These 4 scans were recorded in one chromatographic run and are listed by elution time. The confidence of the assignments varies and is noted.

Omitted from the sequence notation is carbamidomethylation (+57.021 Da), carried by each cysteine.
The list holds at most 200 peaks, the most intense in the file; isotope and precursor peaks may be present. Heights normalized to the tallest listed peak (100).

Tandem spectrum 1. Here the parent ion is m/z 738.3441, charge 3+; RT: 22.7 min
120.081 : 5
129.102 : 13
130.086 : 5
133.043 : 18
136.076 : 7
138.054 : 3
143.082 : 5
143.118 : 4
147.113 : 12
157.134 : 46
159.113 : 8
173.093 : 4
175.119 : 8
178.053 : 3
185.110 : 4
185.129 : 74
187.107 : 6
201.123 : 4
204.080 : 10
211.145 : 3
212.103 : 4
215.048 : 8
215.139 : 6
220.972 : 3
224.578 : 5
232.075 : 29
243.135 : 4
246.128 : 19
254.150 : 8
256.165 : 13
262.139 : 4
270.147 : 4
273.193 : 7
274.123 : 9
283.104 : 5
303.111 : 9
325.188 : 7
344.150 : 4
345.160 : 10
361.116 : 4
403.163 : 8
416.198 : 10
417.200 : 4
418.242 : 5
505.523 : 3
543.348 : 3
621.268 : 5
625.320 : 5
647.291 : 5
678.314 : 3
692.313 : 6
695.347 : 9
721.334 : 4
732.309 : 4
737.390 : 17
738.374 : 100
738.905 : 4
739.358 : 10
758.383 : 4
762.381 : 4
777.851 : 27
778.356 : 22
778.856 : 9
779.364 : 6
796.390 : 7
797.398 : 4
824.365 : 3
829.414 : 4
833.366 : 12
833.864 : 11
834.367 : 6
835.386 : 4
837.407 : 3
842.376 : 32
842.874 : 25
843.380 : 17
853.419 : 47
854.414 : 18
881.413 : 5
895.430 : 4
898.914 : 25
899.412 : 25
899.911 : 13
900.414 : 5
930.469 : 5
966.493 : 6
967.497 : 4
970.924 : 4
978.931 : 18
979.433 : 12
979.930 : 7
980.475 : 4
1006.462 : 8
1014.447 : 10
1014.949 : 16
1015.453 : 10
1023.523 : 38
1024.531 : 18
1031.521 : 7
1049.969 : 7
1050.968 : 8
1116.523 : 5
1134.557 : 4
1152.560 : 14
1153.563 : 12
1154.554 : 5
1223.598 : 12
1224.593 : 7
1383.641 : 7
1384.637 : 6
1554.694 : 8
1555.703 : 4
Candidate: LAAGTDCPCPEPELCRPIR selected as M+1
ID confidence: leaning
Fragment matches:
| m/z | ion |
|---|---|
| 175.119 | y1 |
| 762.381 | y12++ |
| 842.376 | y13++ |
| 978.931 | y16++ |
| 1014.447 | y17++ |
| 1049.969 | y18++ |
| 185.129 | b2 |
| 256.165 | b3 |
| 1023.523 | y8-NH3 |
| 1152.560 | y9-NH3 |
| 625.320 | y10-NH3++ |
| 833.366 | y13-H2O++ |
| 157.134 | a2 |
| 403.163 | internal ELC |
| 133.043 | immonium C(cam) |
| 833.864 | y13-H2O++ 13C |
| 834.367 | y13-H2O++ 13C2 |
| 842.874 | y13++ 13C |
| 843.380 | y13++ 13C2 |
| 979.433 | y16++ 13C |
| 979.930 | y16++ 13C2 |
| 1014.949 | y17++ 13C |
| 1015.453 | y17++ 13C2 |
| 1024.531 | y8-NH3 13C |
| 1153.563 | y9-NH3 13C |

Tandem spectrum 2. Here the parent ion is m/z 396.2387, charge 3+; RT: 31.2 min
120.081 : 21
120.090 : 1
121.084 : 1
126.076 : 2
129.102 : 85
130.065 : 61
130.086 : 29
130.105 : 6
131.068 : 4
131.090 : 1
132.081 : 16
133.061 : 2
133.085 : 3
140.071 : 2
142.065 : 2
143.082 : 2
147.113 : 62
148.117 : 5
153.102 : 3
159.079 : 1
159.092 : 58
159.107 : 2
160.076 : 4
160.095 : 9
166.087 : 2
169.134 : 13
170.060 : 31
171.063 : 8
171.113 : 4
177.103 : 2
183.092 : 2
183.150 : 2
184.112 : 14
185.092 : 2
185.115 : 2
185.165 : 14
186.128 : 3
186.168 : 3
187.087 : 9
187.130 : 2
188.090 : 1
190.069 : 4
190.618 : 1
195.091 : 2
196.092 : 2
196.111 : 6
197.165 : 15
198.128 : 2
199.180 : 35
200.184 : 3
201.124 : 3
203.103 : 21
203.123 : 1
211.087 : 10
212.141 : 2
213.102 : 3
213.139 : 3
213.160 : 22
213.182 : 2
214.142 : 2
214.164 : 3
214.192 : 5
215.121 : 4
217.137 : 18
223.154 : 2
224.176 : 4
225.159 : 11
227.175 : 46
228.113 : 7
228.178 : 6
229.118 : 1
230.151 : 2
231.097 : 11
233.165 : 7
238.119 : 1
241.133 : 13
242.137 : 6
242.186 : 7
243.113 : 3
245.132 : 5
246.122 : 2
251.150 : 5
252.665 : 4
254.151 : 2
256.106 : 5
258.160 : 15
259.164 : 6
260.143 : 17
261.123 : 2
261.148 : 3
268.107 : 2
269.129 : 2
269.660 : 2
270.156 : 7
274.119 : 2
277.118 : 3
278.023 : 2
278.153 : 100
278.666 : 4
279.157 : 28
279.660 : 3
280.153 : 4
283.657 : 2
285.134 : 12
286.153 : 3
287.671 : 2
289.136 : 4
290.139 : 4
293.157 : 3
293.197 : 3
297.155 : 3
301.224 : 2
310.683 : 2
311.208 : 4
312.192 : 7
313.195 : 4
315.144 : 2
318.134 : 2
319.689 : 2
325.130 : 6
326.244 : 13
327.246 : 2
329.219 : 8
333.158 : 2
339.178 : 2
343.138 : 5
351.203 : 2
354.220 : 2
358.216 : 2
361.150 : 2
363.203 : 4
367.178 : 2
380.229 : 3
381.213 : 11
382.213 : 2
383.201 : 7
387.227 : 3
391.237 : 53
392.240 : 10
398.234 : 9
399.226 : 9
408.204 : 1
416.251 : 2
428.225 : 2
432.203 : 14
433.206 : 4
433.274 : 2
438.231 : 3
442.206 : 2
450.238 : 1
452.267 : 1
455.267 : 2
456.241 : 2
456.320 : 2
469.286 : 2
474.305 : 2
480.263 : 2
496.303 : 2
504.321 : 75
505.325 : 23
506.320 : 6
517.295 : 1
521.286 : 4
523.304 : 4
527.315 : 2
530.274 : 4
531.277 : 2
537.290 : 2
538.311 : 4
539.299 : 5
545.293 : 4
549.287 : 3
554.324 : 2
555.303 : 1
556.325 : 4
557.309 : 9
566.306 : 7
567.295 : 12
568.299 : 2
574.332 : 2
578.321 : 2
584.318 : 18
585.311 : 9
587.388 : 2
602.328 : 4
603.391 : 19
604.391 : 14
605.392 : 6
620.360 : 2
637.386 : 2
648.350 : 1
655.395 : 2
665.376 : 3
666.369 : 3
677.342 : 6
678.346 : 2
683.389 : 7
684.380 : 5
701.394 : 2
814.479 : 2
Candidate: KLSS(-h2o)WVLLMK
ID confidence: leaning
Alternative assignments: KLS(-h2o)SWVLLMK (doubtful)
Source protein: Alpha-1-antitrypsin (SERPINA1, P01009)
Protein's organism: Homo sapiens
Fragment matches, taking the likeliest candidate:
| m/z | ion |
|---|---|
| 147.113 | y1 |
| 278.153 | y2 |
| 391.237 | y3 |
| 504.321 | y4 |
| 252.665 | y4++ |
| 603.391 | y5 |
| 242.186 | b2 |
| 329.219 | b3 |
| 584.318 | b5 |
| 683.389 | b6 |
| 129.102 | y1-H2O |
| 130.086 | y1-NH3 |
| 260.143 | y2-H2O |
| 224.176 | b2-H2O |
| 225.159 | b2-NH3 |
| 311.208 | b3-H2O |
| 312.192 | b3-NH3 |
| 380.229 | b4-H2O |
| 381.213 | b4-NH3 |
| 190.618 | b4-H2O++ |
| 566.306 | b5-H2O |
| 567.295 | b5-NH3 |
| 283.657 | b5-H2O++ |
| 665.376 | b6-H2O |
| 214.192 | a2 |
| 301.224 | a3 |
| 556.325 | a5 |
| 655.395 | a6 |
| 185.165 | internal VL-CO |
| 199.180 | internal LL-CO |
| 201.124 | internal LS |
| 213.160 | internal VL |
| 217.137 | internal LM-CO |
| 227.175 | internal LL |
| 228.113 | internal S(-h2o)W-CO |
| 245.132 | internal LM |
| 256.106 | internal S(-h2o)W |
| 258.160 | internal WV-CO |
| 286.153 | internal WV |
| 325.130 | internal SS(-h2o)W-H2O |
| 326.244 | internal VLL |
| 343.138 | internal SS(-h2o)W |
| 358.216 | internal LLM |
| 442.206 | internal SS(-h2o)WV |
| 159.092 | immonium W |
| 130.105 | y1-H2O 13C |
| 131.090 | y1-NH3 13C |
| 148.117 | y1 13C |
| 160.095 | immonium W 13C |
| 186.168 | internal VL-CO 13C |
| 200.184 | internal LL-CO 13C |
| 214.164 | internal VL 13C |
| 228.178 | internal LL 13C |
| 229.118 | internal S(-h2o)W-CO 13C |
| 259.164 | internal WV-CO 13C |
| 261.148 | y2-H2O 13C |
| 279.157 | y2 13C |
| 313.195 | b3-NH3 13C |
| 327.246 | internal VLL 13C |
| 382.213 | b4-NH3 13C |
| 392.240 | y3 13C |
| 505.325 | y4 13C |
| 568.299 | b5-NH3 13C |
| 604.391 | y5 13C |
| 605.392 | y5 13C2 |

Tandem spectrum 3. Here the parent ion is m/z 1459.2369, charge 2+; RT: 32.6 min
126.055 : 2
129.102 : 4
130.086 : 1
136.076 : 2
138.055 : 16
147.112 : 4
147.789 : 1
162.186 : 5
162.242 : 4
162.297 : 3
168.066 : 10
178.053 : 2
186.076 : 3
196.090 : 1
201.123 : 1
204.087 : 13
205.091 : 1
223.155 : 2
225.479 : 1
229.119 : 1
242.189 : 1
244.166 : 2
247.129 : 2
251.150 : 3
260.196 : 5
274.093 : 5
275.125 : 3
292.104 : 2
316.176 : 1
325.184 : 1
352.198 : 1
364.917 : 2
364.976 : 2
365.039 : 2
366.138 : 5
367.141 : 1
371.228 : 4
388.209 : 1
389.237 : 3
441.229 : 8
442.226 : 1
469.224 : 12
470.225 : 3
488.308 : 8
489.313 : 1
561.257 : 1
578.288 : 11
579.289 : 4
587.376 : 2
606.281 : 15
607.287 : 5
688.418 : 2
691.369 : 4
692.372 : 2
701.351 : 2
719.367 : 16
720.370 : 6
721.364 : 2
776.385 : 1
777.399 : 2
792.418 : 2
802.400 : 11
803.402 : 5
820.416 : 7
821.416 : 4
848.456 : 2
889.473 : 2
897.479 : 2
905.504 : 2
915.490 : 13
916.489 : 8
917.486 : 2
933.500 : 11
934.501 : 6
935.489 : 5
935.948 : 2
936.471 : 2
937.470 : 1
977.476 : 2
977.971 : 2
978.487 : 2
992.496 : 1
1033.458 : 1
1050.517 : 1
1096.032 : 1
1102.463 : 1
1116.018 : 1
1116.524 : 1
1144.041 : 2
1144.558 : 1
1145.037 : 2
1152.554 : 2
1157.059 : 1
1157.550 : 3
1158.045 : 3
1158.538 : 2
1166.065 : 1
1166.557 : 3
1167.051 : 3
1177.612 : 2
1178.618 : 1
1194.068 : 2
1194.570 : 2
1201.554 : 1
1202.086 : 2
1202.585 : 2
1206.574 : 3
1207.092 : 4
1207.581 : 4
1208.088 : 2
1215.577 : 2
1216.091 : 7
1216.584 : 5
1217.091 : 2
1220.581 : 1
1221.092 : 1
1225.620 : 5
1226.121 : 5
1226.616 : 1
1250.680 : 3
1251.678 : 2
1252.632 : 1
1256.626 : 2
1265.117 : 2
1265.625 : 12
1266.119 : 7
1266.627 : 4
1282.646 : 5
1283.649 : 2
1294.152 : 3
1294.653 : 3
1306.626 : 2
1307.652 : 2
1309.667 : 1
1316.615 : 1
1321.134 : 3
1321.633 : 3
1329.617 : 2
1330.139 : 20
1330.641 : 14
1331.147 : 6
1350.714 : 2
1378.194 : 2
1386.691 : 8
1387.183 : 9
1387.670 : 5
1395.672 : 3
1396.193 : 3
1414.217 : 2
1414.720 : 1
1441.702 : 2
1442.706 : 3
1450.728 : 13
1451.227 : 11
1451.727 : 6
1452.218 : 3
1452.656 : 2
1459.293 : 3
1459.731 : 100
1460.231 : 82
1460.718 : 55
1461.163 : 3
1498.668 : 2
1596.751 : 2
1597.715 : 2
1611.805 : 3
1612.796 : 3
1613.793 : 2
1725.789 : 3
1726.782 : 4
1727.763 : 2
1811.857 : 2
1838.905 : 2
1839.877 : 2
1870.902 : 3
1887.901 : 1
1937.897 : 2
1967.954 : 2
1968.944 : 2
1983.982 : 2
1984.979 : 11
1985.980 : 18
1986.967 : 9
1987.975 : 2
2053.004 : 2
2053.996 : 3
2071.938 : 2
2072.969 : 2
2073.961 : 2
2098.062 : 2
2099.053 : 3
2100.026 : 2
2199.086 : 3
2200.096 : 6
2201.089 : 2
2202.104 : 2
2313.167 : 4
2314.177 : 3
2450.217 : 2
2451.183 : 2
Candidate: MSLHHLTIPYFRDEELSCTVVELK
ID confidence: confident
Formula: C130H205N33O39S2
Source protein: Alpha-1-antichymotrypsin (SERPINA3, P01011)
Protein's organism: Homo sapiens
Fragment matches:
| m/z | ion |
|---|---|
| 147.112 | y1 |
| 260.196 | y2 |
| 389.237 | y3 |
| 488.308 | y4 |
| 587.376 | y5 |
| 688.418 | y6 |
| 848.456 | y7 |
| 935.489 | y8 |
| 1177.612 | y10 |
| 1887.901 | y15 |
| 1984.979 | y16 |
| 2098.062 | y17 |
| 2199.086 | y18 |
| 469.224 | b4 |
| 606.281 | b5 |
| 719.367 | b6 |
| 820.416 | b7 |
| 933.500 | b8 |
| 1611.805 | b13 |
| 1166.065 | b19++ |
| 1215.577 | b20++ |
| 1265.117 | b21++ |
| 1329.617 | b22++ |
| 129.102 | y1-H2O |
| 130.086 | y1-NH3 |
| 371.228 | y3-H2O |
| 1870.902 | y15-NH3 |
| 935.948 | y15-NH3++ |
| 1967.954 | y16-NH3 |
| 701.351 | b6-H2O |
| 802.400 | b7-H2O |
| 915.490 | b8-H2O |
| 2053.004 | b17-NH3 |
| 1157.059 | b19-H2O++ |
| 1157.550 | b19-NH3++ |
| 1206.574 | b20-H2O++ |
| 1321.134 | b22-NH3++ |
| 441.229 | a4 |
| 578.288 | a5 |
| 691.369 | a6 |
| 792.418 | a7 |
| 905.504 | a8 |
| 1450.728 | p-NH3++ |
| 352.198 | internal HLT |
| 388.209 | internal LHH |
| 136.076 | immonium Y |
| 470.225 | b4 13C |
| 489.313 | y4 13C |
| 579.289 | a5 13C |
| 607.287 | b5 13C |
| 692.372 | a6 13C |
| 720.370 | b6 13C |
| 803.402 | b7-H2O 13C |
| 821.416 | b7 13C |
| 916.489 | b8-H2O 13C |
| 917.486 | b8-H2O 13C2 |
| 934.501 | b8 13C |
| 1158.045 | b19-NH3++ 13C |
| 1158.538 | b19-NH3++ 13C2 |
| 1166.557 | b19++ 13C |
| 1167.051 | b19++ 13C2 |
| 1178.618 | y10 13C |
| 1321.633 | b22-NH3++ 13C |
| 1451.227 | p-NH3++ 13C |
| 1451.727 | p-NH3++ 13C2 |
| 1452.218 | p-NH3++ 13C3 |
| 1612.796 | b13 13C |
| 1613.793 | b13 13C2 |
| 1968.944 | y16-NH3 13C |
| 1985.980 | y16 13C |
| 1986.967 | y16 13C2 |
| 1987.975 | y16 13C3 |
| 2053.996 | b17-NH3 13C |
| 2099.053 | y17 13C |
| 2200.096 | y18 13C |
| 2201.089 | y18 13C2 |
| 2202.104 | y18 13C3 |

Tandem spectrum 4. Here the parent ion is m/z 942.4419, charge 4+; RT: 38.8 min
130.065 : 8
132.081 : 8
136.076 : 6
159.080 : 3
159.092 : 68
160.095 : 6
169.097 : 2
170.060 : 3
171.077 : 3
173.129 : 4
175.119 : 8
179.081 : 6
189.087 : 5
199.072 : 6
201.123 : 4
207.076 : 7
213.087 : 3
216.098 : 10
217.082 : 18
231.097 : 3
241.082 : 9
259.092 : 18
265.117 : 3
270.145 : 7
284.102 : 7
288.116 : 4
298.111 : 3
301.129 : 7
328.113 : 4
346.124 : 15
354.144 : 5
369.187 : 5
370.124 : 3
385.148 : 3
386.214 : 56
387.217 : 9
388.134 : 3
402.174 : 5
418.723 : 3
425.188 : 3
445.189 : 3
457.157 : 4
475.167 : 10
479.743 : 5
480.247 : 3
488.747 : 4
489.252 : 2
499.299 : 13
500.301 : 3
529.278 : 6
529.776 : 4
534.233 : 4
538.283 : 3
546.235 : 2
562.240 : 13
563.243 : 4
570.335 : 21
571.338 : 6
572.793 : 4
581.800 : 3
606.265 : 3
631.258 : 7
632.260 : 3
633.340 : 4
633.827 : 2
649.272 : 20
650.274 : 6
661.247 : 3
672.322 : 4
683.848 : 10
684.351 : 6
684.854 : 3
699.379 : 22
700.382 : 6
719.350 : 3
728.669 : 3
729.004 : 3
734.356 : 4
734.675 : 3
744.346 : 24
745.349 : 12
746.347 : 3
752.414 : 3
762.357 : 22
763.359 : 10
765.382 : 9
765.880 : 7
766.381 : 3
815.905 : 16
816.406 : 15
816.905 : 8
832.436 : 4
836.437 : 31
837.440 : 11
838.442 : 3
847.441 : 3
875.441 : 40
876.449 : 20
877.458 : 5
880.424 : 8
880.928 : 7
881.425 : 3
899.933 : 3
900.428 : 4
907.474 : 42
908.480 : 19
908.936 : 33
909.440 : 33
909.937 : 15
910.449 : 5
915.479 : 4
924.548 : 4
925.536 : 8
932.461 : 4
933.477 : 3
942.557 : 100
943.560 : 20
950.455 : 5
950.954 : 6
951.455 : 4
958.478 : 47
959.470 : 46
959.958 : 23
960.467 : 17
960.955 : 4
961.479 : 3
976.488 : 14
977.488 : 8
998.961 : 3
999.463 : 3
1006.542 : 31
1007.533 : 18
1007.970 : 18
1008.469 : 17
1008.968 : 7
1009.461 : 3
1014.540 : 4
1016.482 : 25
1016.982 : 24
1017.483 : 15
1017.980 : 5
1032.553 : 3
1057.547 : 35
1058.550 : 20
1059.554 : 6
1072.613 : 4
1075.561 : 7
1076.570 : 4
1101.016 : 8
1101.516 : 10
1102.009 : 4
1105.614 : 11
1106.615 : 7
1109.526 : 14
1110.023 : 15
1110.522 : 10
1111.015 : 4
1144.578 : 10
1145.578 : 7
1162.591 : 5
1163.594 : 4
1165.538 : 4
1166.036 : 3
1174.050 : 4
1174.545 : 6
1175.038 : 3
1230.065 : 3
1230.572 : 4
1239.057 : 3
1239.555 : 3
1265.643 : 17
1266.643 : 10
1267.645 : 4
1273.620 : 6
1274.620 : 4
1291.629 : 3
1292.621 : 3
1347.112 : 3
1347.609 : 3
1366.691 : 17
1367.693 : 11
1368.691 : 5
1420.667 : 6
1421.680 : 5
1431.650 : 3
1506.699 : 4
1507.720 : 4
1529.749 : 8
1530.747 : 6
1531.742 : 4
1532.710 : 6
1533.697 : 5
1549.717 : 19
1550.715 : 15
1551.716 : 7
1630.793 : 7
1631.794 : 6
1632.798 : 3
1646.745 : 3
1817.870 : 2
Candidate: (carb)-YFAHSILTVSEEEWNTGETYTCVVAHEALPNR
ID confidence: fairly confident
Formula: C166H244N44O55S
Source protein: Immunoglobulin heavy constant mu (IGHM, P01871)
Protein's organism: Homo sapiens
Fragment matches:
| m/z | ion |
|---|---|
| 175.119 | y1 |
| 386.214 | y3 |
| 499.299 | y4 |
| 570.335 | y5 |
| 699.379 | y6 |
| 836.437 | y7 |
| 418.723 | y7++ |
| 907.474 | y8 |
| 1006.542 | y9 |
| 1105.614 | y10 |
| 1265.643 | y11 |
| 1366.691 | y12 |
| 683.848 | y12++ |
| 1529.749 | y13 |
| 765.382 | y13++ |
| 1630.793 | y14 |
| 815.905 | y14++ |
| 880.424 | y15++ |
| 908.936 | y16++ |
| 1016.482 | y18++ |
| 1109.526 | y19++ |
| 1174.050 | y20++ |
| 207.076 | b1 |
| 354.144 | b2 |
| 562.240 | b4 |
| 649.272 | b5 |
| 762.357 | b6 |
| 875.441 | b7 |
| 976.488 | b8 |
| 488.747 | b8++ |
| 1075.561 | b9 |
| 538.283 | b9++ |
| 1162.591 | b10 |
| 581.800 | b10++ |
| 1291.629 | b11 |
| 1420.667 | b12 |
| 1549.717 | b13 |
| 369.187 | y3-NH3 |
| 899.933 | y16-H2O++ |
| 900.428 | y16-NH3++ |
| 950.455 | y17-H2O++ |
| 1007.970 | y18-NH3++ |
| 1101.016 | y19-NH3++ |
| 1165.538 | y20-NH3++ |
| 631.258 | b5-H2O |
| 744.346 | b6-H2O |
| 958.478 | b8-H2O |
| 479.743 | b8-H2O++ |
| 1057.547 | b9-H2O |
| 529.278 | b9-H2O++ |
| 1144.578 | b10-H2O |
| 572.793 | b10-H2O++ |
| 1273.620 | b11-H2O |
| 179.081 | a1 |
| 847.441 | a7 |
| 173.129 | internal SI-CO |
| 189.087 | internal SE-CO |
| 199.072 | internal SE-H2O |
| 201.123 | internal SI |
| 213.087 | internal ET-H2O |
| 216.098 | internal NT |
| 217.082 | internal SE |
| 231.097 | internal ET |
| 241.082 | internal EE-H2O |
| 259.092 | internal EE |
| 265.117 | internal TY |
| 301.129 | internal WN |
| 328.113 | internal SEE-H2O |
| 346.124 | internal SEE |
| 370.124 | internal EEE-H2O |
| 388.134 | internal EEE |
| 402.174 | internal WNT |
| 475.167 | internal SEEE |
| 136.076 | immonium Y |
| 159.092 | immonium W |
| 160.095 | immonium W 13C |
| 387.217 | y3 13C |
| 480.247 | b8-H2O++ 13C |
| 489.252 | b8++ 13C |
| 500.301 | y4 13C |
| 529.776 | b9-H2O++ 13C |
| 563.243 | b4 13C |
| 571.338 | y5 13C |
| 632.260 | b5-H2O 13C |
| 650.274 | b5 13C |
| 684.351 | y12++ 13C |
| 684.854 | y12++ 13C2 |
| 700.382 | y6 13C |
| 745.349 | b6-H2O 13C |
| 746.347 | b6-H2O 13C2 |
| 763.359 | b6 13C |
| 765.880 | y13++ 13C |
| 766.381 | y13++ 13C2 |
| 816.406 | y14++ 13C |
| 816.905 | y14++ 13C2 |
| 837.440 | y7 13C |
| 838.442 | y7 13C2 |
| 876.449 | b7 13C |
| 877.458 | b7 13C2 |
| 880.928 | y15++ 13C |
| 881.425 | y15++ 13C2 |
| 908.480 | y8 13C |
| 909.440 | y16++ 13C |
| 909.937 | y16++ 13C2 |
| 950.954 | y17-H2O++ 13C |
| 951.455 | y17-H2O++ 13C2 |
| 977.488 | b8 13C |
| 1008.469 | y18-NH3++ 13C |
| 1008.968 | y18-NH3++ 13C2 |
| 1009.461 | y18-NH3++ 13C3 |
| 1016.982 | y18++ 13C |
| 1017.483 | y18++ 13C2 |
| 1017.980 | y18++ 13C3 |
| 1058.550 | b9-H2O 13C |
| 1059.554 | b9-H2O 13C2 |
| 1076.570 | b9 13C |
| 1101.516 | y19-NH3++ 13C |
| 1102.009 | y19-NH3++ 13C2 |
| 1106.615 | y10 13C |
| 1110.023 | y19++ 13C |
| 1110.522 | y19++ 13C2 |
| 1111.015 | y19++ 13C3 |
| 1145.578 | b10-H2O 13C |
| 1163.594 | b10 13C |
| 1166.036 | y20-NH3++ 13C |
| 1174.545 | y20++ 13C |
| 1175.038 | y20++ 13C2 |
| 1266.643 | y11 13C |
| 1267.645 | y11 13C2 |
| 1274.620 | b11-H2O 13C |
| 1292.621 | b11 13C |
| 1367.693 | y12 13C |
| 1368.691 | y12 13C2 |
| 1421.680 | b12 13C |
| 1530.747 | y13 13C |
| 1531.742 | y13 13C2 |
| 1550.715 | b13 13C |
| 1551.716 | b13 13C2 |
| 1631.794 | y14 13C |
| 1632.798 | y14 13C2 |

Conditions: Sample species: Homo sapiens. Sample conditions: material: serum; clinical group: HLA-conferred type 1 diabetes risk; time: time of delivery. Digestion: trypsin. Fragmentation by HCD; spectra measured on Q Exactive HF.